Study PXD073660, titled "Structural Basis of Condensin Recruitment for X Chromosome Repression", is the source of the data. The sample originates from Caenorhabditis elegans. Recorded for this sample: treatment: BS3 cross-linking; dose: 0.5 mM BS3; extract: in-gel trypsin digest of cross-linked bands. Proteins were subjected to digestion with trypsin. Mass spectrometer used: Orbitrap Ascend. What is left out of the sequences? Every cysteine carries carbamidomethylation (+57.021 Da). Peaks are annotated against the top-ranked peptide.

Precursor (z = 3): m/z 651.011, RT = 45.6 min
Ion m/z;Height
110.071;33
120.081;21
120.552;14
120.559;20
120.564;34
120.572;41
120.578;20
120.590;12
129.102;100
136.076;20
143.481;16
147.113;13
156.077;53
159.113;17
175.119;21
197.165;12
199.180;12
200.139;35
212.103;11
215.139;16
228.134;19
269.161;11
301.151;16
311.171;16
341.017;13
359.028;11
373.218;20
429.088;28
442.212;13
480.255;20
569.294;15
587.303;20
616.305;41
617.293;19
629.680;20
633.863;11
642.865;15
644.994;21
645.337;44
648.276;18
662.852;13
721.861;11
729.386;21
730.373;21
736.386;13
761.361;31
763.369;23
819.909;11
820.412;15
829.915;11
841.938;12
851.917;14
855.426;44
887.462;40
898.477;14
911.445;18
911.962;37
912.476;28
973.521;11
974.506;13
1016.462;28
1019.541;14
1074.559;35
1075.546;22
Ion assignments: 156.08 -> y1, 269.16 -> y2, 480.26 -> y4, 1016.46 -> y8, 763.37 -> y13^2+, 819.91 -> y14^2+, 855.43 -> y15^2+, 911.96 -> y16^2+, 662.85 -> b12^2+, 736.39 -> b13^2+, 841.94 -> b15^2+, 898.48 -> b16^2+, 629.68 -> precursor-CH4SO^3+, 645.34 -> precursor-NH3^3+, 110.07 -> H immonium, 120.08 -> F immonium, 820.41 -> y14^2+ M+1
Sequences that fit:
1) KLALTASHINQM[+15.9949]FPNIH: almost certain, 99%
Modified residues: oxidation on M12; Elemental formula: C87H139N25O24S; Matched intensity: 29%; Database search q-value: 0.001; Protein match: Condensin complex subunit dpy-26 (dpy-26, G5EGE9); Protein positions: 958-974; Organism: Caenorhabditis elegans; Neutral mass: 1950.011 Da; Cleavage: one end was not made by the enzyme; Order not fixed by the main ion series: T5-I9, N10-M12, P14-N15